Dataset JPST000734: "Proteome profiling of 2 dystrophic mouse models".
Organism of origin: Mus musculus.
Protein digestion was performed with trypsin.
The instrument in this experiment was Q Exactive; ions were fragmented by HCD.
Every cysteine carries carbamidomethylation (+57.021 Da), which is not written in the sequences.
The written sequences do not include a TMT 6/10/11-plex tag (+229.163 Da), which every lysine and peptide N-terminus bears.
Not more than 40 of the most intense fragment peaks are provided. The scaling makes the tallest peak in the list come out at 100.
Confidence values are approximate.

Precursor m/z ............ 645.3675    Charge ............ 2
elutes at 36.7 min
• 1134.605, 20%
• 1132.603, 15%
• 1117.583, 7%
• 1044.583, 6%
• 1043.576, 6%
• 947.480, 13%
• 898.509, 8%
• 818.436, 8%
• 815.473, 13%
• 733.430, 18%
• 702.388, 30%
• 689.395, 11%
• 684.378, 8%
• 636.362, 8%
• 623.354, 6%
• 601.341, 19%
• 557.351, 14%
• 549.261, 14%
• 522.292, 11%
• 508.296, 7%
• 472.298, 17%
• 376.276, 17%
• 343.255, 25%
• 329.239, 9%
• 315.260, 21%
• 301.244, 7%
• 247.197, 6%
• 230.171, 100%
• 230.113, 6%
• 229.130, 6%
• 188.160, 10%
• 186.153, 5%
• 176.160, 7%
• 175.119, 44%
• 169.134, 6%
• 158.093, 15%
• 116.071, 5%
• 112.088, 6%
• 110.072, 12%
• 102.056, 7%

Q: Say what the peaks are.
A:
  175.119 y(1)
  689.395 y(6)
  818.436 y(7)
  947.480 y(8)
  343.255 b(1)
  472.298 b(2)
  601.341 b(3)
  702.388 b(4)
  815.473 b(5)
  1044.583 b(7)
  158.093 y(1)-NH3
  229.130 y(2)-NH3
  684.378 b(4)-H2O
  898.509 b(6)-H2O
  315.260 a(1)
  636.362 prec-H2O²⁺
  230.113 internal-TQ
  102.056 imm(E)
  112.088 imm(R-NH3)
  230.171 cleaved tag

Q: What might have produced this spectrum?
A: LEETITQAR
Match probability: 99%

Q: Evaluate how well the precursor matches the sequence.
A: Referenced to the computed m/z of 645.3668, the error is +1.1 ppm.

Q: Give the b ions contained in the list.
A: b1, b2, b3, b4, b5 and b7.